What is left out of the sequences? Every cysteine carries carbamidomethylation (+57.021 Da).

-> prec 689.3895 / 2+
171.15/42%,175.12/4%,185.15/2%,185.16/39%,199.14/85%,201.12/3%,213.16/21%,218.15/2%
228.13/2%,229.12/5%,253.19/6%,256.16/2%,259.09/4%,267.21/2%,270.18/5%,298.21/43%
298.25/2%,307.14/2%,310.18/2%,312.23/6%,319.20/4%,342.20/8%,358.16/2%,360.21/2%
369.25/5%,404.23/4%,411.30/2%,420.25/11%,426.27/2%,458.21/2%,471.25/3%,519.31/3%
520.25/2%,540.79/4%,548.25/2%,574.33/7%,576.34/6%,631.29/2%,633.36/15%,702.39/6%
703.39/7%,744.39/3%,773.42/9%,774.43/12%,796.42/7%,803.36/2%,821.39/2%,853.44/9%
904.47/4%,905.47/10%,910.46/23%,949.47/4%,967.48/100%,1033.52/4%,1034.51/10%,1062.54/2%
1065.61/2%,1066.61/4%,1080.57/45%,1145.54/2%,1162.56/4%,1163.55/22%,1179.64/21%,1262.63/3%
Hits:
#1 VVVLGGGYGGVTTAK - 99%
Elemental formula: C62H104N16O19 | Calculated mass: 1376.7664 Da | Explained intensity: 66% | Cleavages seen: 12 of 14 | Neutral mass: 1376.764 Da | Order not fixed by the main ion series: A14-K15
Ion assignments: 967.48: y11; 199.14: b2; 1080.57: y12; 298.21: b3; 171.15: a2; 910.46: y10; 1179.64: y13; 633.36: y7; 420.25: y4; 853.44: y9; 796.42: y8; 576.34: y6; 312.23: int. VVL; 270.18: int. VLG; 369.25: int. VVLG; 319.20: y3; 949.47: y11-H2O; 540.79: y12 2+; 201.12: y2-NH3; 519.31: y5; 411.30: b4; 228.13: int. LGG; 218.15: y2
Probable co-eluting peptide: IVEEMAQGLTQR [z=2] - 175.12: y1; 213.16: b2; 342.20: b3; 404.23: y3; 471.25: b4; 574.33: y5; 702.39: y6; 773.42: y7; 904.47: y8; 1033.52: y9; 1162.56: y10

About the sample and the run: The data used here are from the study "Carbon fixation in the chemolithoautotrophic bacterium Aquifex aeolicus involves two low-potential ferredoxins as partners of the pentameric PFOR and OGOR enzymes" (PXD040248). Source organism: Aquifex aeolicus. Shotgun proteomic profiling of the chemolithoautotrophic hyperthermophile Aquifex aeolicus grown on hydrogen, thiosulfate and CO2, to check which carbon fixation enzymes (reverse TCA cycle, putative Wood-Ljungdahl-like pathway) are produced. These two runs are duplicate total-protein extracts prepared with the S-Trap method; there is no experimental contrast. Sample details: strain: VF5; material: cells; medium: SME mineral medium with thiosulfate under H2/CO2; time: late exponential phase; extract: total protein extract (5% SDS), S-Trap digestion. Digestion protease: trypsin. Fragmentation: HCD; instrument: Q Exactive.